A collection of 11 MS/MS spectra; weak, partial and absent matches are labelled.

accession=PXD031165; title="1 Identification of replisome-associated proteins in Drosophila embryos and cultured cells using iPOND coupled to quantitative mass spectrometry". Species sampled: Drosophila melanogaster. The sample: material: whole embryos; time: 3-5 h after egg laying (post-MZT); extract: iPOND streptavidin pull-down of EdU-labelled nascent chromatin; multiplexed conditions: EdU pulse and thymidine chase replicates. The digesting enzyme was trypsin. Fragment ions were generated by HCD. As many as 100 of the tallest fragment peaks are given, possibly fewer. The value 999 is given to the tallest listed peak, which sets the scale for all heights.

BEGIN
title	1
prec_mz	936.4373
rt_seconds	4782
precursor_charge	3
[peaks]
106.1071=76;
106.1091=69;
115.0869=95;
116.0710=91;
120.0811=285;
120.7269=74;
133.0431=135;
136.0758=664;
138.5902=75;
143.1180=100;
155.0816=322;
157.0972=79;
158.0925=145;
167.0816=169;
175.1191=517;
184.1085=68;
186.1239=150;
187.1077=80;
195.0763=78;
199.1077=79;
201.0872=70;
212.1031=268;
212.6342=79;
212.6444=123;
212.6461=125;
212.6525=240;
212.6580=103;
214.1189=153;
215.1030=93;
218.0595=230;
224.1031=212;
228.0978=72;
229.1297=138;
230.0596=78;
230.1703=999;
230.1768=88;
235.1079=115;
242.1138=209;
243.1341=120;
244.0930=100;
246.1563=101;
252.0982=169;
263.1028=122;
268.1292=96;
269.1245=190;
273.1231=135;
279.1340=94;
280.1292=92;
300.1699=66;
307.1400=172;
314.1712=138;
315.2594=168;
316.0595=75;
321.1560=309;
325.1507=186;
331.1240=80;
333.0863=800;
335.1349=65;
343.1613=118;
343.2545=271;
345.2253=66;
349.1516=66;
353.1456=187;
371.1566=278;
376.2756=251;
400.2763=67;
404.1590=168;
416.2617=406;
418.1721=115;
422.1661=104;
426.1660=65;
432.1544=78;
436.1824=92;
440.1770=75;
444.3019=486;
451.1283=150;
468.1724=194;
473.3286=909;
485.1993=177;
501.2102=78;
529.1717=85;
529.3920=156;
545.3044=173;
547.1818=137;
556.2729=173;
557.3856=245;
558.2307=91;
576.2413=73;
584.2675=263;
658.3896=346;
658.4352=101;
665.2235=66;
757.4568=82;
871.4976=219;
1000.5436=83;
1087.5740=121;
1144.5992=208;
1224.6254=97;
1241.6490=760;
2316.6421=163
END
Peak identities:
imm. F 120.0811
a1 133.0431
imm. Y 136.0758
y1-NH3 158.0925
y1 175.1191
b2 218.0595
int. GPS-H2O 224.1031
y2-NH3 229.1297
int. GPS 242.1138
y2 246.1563
int. PNG 269.1245
int. IEA 314.1712
int. ENV-H2O 325.1507
int. SEN 331.1240
b3 333.0863
int. ENV 343.1613
y3 345.2253
int. PGSE 371.1566
a4 404.1590
y4 416.2617
int. DFY 426.1660
b4 432.1544
int. PGSEN 485.1993
b5-H2O 529.1717
y5 545.3044
b5 547.1818
int. PGSENV 584.2675
y6 658.3896
y7 757.4568
y8 871.4976
y9 1000.5436
y10 1087.5740
y11 1144.5992
y12-NH3 1224.6254
y12 1241.6490
Proposed sequence: C(cam)GDVDFYPNGPSTGVPGSENVIEAVAR, probability 0.99
Modifications: carbamidomethylation on C1 | Monoisotopic mass: 2806.2868 Da | Matched intensity: 44% | Backbone bonds with an ion: 16 of 26 | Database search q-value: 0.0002 | Neutral mass: 2806.290 Da

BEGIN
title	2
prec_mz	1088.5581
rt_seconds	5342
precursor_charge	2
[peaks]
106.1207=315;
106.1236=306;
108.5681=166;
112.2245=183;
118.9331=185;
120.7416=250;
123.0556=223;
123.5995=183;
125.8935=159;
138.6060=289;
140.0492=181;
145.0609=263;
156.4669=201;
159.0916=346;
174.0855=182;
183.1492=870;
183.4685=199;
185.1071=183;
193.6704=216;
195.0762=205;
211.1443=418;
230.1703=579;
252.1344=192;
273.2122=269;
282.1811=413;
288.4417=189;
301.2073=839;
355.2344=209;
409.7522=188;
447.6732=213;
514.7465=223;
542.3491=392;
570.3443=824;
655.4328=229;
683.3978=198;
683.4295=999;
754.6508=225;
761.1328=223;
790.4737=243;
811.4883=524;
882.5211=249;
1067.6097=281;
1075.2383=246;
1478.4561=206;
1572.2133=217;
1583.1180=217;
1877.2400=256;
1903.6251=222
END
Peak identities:
imm. W 159.0916
tag ion 230.1703
a1 273.2122
int. PIA 282.1811
b1 301.2073
a4 542.3491
b4 570.3443
a5 655.4328
b5 683.4295
b6 811.4883
b7 882.5211
b9 1067.6097
Proposed sequence: (tmt)-APTAIQAQGWPIAMSGSNF, probability 0.75; else other, probability 0.25
Neutral mass: 2175.102 Da

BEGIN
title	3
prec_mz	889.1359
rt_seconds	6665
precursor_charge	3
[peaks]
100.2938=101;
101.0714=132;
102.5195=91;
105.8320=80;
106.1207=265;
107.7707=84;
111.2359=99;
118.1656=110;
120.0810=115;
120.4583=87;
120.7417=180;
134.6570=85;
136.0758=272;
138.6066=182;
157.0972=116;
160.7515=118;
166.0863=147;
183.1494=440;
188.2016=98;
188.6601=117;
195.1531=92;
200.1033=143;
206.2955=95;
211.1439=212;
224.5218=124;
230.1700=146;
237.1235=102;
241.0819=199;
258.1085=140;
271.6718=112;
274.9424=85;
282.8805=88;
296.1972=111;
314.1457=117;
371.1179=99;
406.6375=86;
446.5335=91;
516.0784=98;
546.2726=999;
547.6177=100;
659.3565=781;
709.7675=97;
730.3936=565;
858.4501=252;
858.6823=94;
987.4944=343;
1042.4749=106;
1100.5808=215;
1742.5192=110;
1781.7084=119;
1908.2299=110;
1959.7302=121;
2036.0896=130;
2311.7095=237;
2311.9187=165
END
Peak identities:
imm. Q 101.0714
imm. F 120.0810
imm. Y 136.0758
y1 166.0863
tag ion 230.1700
y2 237.1235
int. QNA 314.1457
b4 546.2726
b5 659.3565
b6 730.3936
b7 858.4501
b8 987.4944
b9 1100.5808
Proposed sequence: (tmt)-GGSDLAQELILSLQNAYESPLAF, probability 0.90
Modifications: a TMT 6/10/11-plex tag on the N-terminus | Monoisotopic mass: 2664.3850 Da | Matched intensity: 44% | Backbone bonds with an ion: 8 of 22 | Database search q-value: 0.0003 | Neutral mass: 2664.386 Da | Termini: one end was not made by the enzyme

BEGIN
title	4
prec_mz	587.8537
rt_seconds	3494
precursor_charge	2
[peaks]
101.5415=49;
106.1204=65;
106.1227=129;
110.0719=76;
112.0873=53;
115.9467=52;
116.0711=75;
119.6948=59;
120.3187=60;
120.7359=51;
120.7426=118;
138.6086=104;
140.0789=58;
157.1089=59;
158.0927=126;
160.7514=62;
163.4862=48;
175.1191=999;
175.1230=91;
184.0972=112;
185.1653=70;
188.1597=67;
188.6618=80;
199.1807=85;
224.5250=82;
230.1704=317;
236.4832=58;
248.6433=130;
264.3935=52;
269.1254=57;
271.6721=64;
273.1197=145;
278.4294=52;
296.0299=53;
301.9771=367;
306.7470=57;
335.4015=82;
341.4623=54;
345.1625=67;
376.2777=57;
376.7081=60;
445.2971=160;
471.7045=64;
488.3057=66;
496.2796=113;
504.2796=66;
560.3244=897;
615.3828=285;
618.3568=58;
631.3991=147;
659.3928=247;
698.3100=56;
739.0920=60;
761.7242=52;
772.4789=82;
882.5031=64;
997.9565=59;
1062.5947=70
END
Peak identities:
imm. R-NH3 112.0873
y1-H2O 157.1089
y1-NH3 158.0927
y1 175.1191
tag ion 230.1704
y2-NH3 273.1197
b2 445.2971
b3 560.3244
y5 615.3828
a4 631.3991
b4 659.3928
b5 772.4789
Proposed sequence: SK(tmt)DVIIDR, probability 0.95
Modifications: a TMT 6/10/11-plex tag on K2 | Monoisotopic mass: 1173.6920 Da | Matched intensity: 50% | Backbone bonds with an ion: 5 of 7 | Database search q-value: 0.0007 | Neutral mass: 1173.693 Da

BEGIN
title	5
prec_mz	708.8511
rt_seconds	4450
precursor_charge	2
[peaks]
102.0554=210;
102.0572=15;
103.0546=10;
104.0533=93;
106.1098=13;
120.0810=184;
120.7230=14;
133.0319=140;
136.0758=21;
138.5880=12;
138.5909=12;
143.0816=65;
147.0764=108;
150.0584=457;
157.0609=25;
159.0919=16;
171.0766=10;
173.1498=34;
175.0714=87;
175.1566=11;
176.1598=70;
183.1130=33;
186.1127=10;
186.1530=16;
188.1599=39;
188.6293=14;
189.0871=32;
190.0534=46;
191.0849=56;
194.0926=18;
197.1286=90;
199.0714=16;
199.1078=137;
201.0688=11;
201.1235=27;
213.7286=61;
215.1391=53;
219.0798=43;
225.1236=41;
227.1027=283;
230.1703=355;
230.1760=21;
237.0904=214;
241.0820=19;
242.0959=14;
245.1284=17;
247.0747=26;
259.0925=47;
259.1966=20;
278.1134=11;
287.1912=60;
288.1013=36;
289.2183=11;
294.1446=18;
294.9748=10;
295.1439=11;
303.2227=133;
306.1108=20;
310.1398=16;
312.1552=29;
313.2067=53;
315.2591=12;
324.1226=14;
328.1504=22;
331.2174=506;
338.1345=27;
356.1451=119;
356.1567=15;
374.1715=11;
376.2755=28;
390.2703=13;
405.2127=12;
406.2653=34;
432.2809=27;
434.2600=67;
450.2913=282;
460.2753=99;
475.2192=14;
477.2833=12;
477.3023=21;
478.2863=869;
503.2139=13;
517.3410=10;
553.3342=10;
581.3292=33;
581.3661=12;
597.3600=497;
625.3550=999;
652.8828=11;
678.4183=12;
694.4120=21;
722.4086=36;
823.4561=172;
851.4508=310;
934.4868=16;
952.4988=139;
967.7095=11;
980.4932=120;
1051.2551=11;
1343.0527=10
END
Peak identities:
imm. E 102.0554
imm. M 104.0533
imm. F 120.0810
int. SS-CO 147.0764
y1 150.0584
int. SS-H2O 157.0609
int. SS 175.0714
int. IS-H2O 183.1130
int. PE-CO 199.1078
int. IS 201.1235
y2-H2O 219.0798
int. PE 227.1027
tag ion 230.1703
y2 237.0904
int. EE-H2O 241.0820
int. FP 245.1284
int. EE 259.0925
int. FF 295.1439
a1 303.2227
y3-H2O 306.1108
y3 324.1226
b1 331.2174
int. PEE-H2O 338.1345
int. PEE 356.1451
int. FPE 374.1715
a2 450.2913
b2-H2O 460.2753
b2 478.2863
int. FPEE 503.2139
a3 597.3600
b3 625.3550
a4 694.4120
b4 722.4086
a5 823.4561
b5 851.4508
a6 952.4988
b6 980.4932
Proposed sequence: (tmt)-TFFPEEISSM, probability 0.99
Modifications: a TMT 6/10/11-plex tag on the N-terminus | Monoisotopic mass: 1415.6846 Da | Matched intensity: 80% | Backbone bonds with an ion: 9 of 9 | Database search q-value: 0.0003 | Neutral mass: 1415.688 Da | Termini: one end was not made by the enzyme

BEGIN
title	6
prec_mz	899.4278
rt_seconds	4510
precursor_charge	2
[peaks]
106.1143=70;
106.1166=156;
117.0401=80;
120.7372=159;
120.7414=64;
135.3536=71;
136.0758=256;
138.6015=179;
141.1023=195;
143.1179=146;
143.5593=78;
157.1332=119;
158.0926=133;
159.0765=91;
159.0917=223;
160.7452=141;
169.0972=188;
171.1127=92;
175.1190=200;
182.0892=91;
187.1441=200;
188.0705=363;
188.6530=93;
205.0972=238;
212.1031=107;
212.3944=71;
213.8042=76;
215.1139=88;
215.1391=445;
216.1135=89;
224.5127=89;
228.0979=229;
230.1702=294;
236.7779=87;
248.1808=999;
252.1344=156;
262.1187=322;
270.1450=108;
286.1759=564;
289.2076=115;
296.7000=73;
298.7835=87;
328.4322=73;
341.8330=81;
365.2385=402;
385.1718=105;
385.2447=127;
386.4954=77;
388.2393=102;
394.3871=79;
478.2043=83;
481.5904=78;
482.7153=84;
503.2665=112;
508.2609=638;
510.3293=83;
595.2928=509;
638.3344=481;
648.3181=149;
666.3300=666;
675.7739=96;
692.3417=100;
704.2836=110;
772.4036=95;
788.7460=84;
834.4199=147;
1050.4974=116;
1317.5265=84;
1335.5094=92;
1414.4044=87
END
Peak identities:
imm. Y 136.0758
imm. W 159.0917
y1 205.0972
tag ion 230.1702
int. PAT-H2O 252.1344
y2 262.1187
int. PAT 270.1450
int. TAL 286.1759
a1 365.2385
int. PATD 385.1718
b2 508.2609
b3 595.2928
a4 638.3344
b4-H2O 648.3181
b4 666.3300
b6 834.4199
b8 1050.4974
Proposed sequence: (tmt)-YDSAPATDGSGTALGW, probability 0.90
Modifications: a TMT 6/10/11-plex tag on the N-terminus | Monoisotopic mass: 1796.8420 Da | Matched intensity: 43% | Backbone bonds with an ion: 7 of 15 | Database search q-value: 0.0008 | Neutral mass: 1796.841 Da | Termini: one end was not made by the enzyme

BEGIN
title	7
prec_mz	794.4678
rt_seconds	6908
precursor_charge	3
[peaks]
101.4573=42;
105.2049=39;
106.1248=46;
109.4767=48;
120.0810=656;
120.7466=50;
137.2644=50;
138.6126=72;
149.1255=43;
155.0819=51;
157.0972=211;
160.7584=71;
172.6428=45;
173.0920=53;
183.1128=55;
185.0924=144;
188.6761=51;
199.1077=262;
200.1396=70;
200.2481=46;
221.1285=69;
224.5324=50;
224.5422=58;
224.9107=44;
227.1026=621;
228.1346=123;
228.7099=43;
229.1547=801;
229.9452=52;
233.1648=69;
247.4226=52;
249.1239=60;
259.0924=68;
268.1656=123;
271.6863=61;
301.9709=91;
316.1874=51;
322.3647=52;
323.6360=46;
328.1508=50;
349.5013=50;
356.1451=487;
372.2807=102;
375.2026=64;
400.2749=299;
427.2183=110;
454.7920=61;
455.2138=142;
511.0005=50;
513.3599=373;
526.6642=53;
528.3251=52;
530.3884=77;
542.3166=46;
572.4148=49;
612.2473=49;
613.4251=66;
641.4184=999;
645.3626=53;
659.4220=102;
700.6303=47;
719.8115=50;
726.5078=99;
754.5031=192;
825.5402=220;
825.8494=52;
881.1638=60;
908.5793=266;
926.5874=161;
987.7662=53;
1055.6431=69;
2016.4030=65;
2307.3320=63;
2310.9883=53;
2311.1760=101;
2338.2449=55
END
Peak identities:
imm. F 120.0810
int. AT-H2O 155.0819
int. SP-CO 157.0972
int. AT 173.0920
int. SP 185.0924
int. PE-CO 199.1077
int. LN-CO 200.1396
int. TF-CO 221.1285
int. PE 227.1026
int. LN 228.1346
y2 229.1547
int. TF 249.1239
int. EE 259.0924
y3 316.1874
int. PEE 356.1451
a2 372.2807
int. FLN 375.2026
b2 400.2749
int. VPEE 455.2138
b3 513.3599
a4 613.4251
b4 641.4184
a5 726.5078
b5 754.5031
b6 825.5402
b7-H2O 908.5793
b7 926.5874
b8-H2O 1055.6431
Proposed sequence: (tmt)-GLLQIATFLNLVPEEVVSPL, probability 0.90
Modifications: a TMT 6/10/11-plex tag on the N-terminus | Monoisotopic mass: 2380.3820 Da | Matched intensity: 71% | Backbone bonds with an ion: 8 of 19 | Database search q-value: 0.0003 | Neutral mass: 2380.382 Da | Termini: one end was not made by the enzyme

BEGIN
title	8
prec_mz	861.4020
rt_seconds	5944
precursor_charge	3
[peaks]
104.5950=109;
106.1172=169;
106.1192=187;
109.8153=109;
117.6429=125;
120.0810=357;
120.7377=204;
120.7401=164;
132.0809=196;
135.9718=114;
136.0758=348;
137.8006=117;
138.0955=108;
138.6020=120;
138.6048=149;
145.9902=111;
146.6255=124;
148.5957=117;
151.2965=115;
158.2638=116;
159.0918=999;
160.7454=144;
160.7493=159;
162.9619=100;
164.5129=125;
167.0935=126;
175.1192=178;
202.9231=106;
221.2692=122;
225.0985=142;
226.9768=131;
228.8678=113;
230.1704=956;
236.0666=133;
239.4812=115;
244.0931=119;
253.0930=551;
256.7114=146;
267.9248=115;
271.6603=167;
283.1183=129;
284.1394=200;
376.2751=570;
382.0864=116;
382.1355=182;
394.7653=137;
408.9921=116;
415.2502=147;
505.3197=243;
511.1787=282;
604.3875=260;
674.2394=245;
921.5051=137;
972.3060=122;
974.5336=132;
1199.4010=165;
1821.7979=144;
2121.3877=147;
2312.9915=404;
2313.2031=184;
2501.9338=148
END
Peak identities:
imm. F 120.0810
imm. Y 136.0758
imm. W 159.0918
a2 225.0985
tag ion 230.1704
b2 253.0930
y1 376.2751
b3 382.1355
y2 505.3197
b4 511.1787
y3 604.3875
b5 674.2394
y6 921.5051
Proposed sequence: DHEEYEPWIEWFTSEVEK(tmt), probability 0.90
Modifications: a TMT 6/10/11-plex tag on K18 | Monoisotopic mass: 2581.1852 Da | Matched intensity: 44% | Backbone bonds with an ion: 8 of 17 | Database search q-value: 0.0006 | Neutral mass: 2581.184 Da

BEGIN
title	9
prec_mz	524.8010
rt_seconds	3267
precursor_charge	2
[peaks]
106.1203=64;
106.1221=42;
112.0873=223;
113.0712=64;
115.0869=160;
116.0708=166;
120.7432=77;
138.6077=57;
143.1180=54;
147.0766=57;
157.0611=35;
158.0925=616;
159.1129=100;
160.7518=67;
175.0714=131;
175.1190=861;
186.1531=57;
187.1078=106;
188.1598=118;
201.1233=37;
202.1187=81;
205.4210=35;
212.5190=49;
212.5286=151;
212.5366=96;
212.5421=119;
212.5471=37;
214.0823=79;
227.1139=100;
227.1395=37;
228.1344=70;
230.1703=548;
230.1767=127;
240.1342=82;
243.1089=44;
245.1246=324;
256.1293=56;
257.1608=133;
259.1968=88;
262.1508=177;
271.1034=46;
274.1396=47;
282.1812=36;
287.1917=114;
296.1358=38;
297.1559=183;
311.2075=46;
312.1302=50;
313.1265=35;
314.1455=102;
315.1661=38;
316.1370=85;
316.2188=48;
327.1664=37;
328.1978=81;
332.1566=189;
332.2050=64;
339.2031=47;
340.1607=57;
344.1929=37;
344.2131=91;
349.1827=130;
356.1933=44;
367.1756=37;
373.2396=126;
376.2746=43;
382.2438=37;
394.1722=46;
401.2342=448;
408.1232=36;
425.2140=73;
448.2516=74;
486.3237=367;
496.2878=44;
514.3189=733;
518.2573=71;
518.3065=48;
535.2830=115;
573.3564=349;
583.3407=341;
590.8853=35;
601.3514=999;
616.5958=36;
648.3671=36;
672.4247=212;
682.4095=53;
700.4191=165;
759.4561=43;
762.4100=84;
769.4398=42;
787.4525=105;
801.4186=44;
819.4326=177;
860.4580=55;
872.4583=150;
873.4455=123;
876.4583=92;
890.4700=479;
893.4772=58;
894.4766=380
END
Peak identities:
imm. R-NH3 112.0873
int. SS-CO 147.0766
int. SS-H2O 157.0611
y1-NH3 158.0925
int. SV-CO 159.1129
int. SS 175.0714
y1 175.1190
int. SV 187.1078
int. LS 201.1233
int. GGL 228.1344
tag ion 230.1703
y2-NH3 245.1246
int. SVS-H2O 256.1293
a1 259.1968
y2 262.1508
int. SVS 274.1396
b1 287.1917
int. GGLS 315.1661
a2 316.2188
y3-NH3 332.1566
y7-H2O(2+) 344.1929
b2 344.2131
y3 349.1827
a3 373.2396
b3 401.2342
y4 448.2516
a4 486.3237
b4 514.3189
y5-NH3 518.2573
y5 535.2830
a5 573.3564
b5-H2O 583.3407
b5 601.3514
y6 648.3671
a6 672.4247
b6-H2O 682.4095
b6 700.4191
a7 759.4561
y8 762.4100
b7-H2O 769.4398
b7 787.4525
Proposed sequence: (tmt)-GGGLSVSSR, probability 0.99
Modifications: a TMT 6/10/11-plex tag on the N-terminus | Monoisotopic mass: 1047.5876 Da | Matched intensity: 63% | Backbone bonds with an ion: 8 of 8 | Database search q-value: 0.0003 | Neutral mass: 1047.587 Da | Termini: one end was not made by the enzyme

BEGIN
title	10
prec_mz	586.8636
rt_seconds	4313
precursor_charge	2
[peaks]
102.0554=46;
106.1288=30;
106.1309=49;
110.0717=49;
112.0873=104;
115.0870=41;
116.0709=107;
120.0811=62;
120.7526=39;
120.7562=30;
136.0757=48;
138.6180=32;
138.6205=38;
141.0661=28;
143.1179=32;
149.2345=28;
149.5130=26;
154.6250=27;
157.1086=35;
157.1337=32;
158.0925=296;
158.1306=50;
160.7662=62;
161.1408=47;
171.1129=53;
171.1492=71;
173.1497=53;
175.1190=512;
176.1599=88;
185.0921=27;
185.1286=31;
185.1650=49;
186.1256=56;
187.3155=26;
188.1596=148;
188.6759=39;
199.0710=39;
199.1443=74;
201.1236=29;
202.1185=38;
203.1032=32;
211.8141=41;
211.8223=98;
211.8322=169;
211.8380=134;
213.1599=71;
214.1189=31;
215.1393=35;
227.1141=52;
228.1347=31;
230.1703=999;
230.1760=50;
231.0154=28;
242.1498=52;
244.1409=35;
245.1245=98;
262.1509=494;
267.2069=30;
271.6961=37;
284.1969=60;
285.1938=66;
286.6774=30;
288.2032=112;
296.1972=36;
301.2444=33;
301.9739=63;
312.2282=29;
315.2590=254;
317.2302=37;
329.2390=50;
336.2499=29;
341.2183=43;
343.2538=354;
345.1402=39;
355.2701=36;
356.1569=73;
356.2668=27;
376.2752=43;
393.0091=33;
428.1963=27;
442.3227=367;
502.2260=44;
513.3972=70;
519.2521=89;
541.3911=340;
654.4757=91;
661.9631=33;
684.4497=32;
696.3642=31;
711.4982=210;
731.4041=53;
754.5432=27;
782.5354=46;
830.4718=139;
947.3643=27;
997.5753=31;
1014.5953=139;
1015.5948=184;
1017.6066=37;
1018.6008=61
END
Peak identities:
imm. E 102.0554
imm. R-NH3 112.0873
int. IG-CO 143.1179
y1-H2O 157.1086
y1-NH3 158.0925
int. IG 171.1129
int. VV-CO 171.1492
y1 175.1190
int. VI-CO 185.1650
int. VV 199.1443
int. VI 213.1599
tag ion 230.1703
int. IGA 242.1498
y2-H2O 244.1409
y2-NH3 245.1245
y2 262.1509
int. VVI 312.2282
a1 315.2590
int. VIGA 341.2183
b1 343.2538
int. GAES 345.1402
b2 442.3227
y5-NH3 502.2260
a3 513.3972
y5 519.2521
b3 541.3911
b4 654.4757
b5 711.4982
y7 731.4041
a6 754.5432
b6 782.5354
y8 830.4718
Proposed sequence: (tmt)-IVVIGAESR, probability 0.99
Modifications: a TMT 6/10/11-plex tag on the N-terminus | Monoisotopic mass: 1171.7128 Da | Matched intensity: 60% | Backbone bonds with an ion: 8 of 8 | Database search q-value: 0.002 | Neutral mass: 1171.713 Da | Termini: one end was not made by the enzyme

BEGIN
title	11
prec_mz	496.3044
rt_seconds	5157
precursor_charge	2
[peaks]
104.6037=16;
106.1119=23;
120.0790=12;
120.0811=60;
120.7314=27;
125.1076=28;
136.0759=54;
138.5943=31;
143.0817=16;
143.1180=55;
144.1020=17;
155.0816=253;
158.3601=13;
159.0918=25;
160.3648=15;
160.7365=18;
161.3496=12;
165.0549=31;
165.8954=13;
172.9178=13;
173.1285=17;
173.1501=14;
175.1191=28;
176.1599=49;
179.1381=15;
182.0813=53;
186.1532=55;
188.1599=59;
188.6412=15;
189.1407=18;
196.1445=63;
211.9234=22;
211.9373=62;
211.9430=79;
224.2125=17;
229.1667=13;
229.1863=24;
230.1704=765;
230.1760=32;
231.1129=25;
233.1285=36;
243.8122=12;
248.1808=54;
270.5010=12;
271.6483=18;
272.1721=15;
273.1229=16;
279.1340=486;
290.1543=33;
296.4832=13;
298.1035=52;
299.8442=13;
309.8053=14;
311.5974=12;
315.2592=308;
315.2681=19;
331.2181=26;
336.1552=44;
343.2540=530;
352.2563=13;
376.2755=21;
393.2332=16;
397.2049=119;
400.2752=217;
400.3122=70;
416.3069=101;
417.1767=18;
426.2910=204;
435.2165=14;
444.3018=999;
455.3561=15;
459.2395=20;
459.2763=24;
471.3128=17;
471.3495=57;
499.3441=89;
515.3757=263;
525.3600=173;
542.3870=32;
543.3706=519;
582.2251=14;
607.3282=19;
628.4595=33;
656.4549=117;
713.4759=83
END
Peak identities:
imm. Y 136.0759
int. GP 155.0816
y1 182.0813
tag ion 230.1704
y2 279.1340
a1 315.2592
y3 336.1552
b1 343.2540
a2 416.3069
b2-H2O 426.2910
b2 444.3018
a3 515.3757
b3-H2O 525.3600
b3 543.3706
a4 628.4595
b4 656.4549
b5 713.4759
Proposed sequence: (tmt)-ITVLGPY, probability 0.98
Modifications: a TMT 6/10/11-plex tag on the N-terminus | Monoisotopic mass: 990.5953 Da | Matched intensity: 70% | Backbone bonds with an ion: 6 of 6 | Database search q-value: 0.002 | Neutral mass: 990.594 Da | Termini: one end was not made by the enzyme